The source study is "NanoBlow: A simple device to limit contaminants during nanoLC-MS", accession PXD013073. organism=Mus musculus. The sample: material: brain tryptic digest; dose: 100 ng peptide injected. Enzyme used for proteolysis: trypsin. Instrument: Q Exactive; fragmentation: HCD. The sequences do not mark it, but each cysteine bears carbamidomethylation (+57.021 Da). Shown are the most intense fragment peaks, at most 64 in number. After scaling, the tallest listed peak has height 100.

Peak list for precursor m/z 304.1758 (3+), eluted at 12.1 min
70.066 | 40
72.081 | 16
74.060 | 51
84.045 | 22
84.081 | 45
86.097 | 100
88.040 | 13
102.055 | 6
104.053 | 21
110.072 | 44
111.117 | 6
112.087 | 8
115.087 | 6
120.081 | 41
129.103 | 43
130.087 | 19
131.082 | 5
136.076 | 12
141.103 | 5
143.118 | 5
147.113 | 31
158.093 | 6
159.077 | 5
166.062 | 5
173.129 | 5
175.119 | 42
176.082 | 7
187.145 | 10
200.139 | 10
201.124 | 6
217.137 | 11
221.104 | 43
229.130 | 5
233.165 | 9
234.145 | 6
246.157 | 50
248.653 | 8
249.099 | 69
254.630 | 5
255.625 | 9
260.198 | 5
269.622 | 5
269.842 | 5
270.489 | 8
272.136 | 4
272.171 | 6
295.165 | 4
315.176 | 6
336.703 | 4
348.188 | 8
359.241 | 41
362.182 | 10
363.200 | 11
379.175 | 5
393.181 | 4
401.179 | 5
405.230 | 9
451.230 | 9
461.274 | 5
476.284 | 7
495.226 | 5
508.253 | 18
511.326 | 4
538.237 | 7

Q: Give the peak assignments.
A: 74.060 = y1 2+; 84.045 = imm E-H2O; 84.081 = imm K-NH3; 86.097 = imm L/I; 88.040 = imm D; 102.055 = imm E; 110.072 = imm H; 112.087 = imm R-NH3; 129.103 = y1-H2O; 130.087 = y1-NH3; 147.113 = y1; 187.145 = y3 2+; 260.198 = y2; 269.622 = b4 2+; 272.136 = b2; 401.179 = b3; 538.237 = b4

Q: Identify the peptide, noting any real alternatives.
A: RDEHLLK (fairly high, 95%)

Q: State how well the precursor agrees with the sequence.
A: Calculated m/z: 304.1750; error: +2.6 ppm.

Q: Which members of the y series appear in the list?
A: y1, y2 and y3.